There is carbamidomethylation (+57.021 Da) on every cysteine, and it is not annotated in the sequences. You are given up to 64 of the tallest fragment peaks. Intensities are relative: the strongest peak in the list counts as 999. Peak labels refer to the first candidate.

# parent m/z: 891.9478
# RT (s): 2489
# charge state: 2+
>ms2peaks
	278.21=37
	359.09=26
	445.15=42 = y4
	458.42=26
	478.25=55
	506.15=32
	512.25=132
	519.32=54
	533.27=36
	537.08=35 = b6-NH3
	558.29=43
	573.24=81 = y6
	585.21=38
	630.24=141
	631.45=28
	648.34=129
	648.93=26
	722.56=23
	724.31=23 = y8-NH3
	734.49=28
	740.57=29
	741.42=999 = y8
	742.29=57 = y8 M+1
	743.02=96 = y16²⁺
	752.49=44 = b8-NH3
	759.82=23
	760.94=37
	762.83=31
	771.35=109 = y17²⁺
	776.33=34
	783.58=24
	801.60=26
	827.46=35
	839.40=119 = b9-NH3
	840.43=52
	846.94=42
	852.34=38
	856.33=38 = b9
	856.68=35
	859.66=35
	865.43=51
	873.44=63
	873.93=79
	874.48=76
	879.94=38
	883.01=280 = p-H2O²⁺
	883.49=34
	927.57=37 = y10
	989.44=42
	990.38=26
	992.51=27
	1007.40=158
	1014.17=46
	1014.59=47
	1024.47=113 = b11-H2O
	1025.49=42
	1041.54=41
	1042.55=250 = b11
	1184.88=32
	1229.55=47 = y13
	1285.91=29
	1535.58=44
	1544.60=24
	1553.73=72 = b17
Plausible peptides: {"QLGPGTSQSSVPAGASKPN": "99%"}
PTMs: none | Calculated mass: 1781.8908 Da | Matched intensity: 53% | Bond coverage: 8 of 18

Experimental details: The material is from Prymnesium parvum. The sample: strain: 12B1; material: lyophilized cell pellet; extract: tryptic peptides (urea/SDS lysate). The sample was digested using trypsin. Instrument: Orbitrap Fusion, CID. Expect fragment mass errors of up to 0.5 m/z.